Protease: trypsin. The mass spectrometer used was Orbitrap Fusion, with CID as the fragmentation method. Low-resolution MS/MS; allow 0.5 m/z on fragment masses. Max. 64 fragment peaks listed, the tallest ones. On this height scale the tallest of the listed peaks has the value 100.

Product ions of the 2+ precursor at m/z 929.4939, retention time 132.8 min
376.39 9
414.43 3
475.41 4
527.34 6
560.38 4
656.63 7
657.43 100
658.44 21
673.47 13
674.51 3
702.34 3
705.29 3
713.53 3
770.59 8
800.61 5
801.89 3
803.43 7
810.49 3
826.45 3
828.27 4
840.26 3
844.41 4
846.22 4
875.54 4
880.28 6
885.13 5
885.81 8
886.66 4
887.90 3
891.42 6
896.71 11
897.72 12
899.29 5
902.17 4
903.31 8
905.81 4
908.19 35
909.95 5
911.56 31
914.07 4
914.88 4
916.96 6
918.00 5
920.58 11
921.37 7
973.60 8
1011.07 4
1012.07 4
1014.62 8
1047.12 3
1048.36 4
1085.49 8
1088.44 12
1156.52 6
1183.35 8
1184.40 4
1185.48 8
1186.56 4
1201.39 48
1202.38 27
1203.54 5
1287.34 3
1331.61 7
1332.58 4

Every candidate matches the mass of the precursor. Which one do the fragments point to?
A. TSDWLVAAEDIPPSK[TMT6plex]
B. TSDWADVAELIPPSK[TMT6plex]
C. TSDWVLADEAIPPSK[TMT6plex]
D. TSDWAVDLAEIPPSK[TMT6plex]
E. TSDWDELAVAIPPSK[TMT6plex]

It is A, TSDWLVAAEDIPPSK[TMT6plex].

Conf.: firm
Explained peaks: y1 376.39; y3 560.38; y4 657.43; y5 770.59; y7 1014.62; b6 702.34; b8 844.41; b9 973.60; b10 1088.44; b11 1201.39; parent-H2O(2+) 920.58; y4 isotope 658.44; b11 isotope 1202.38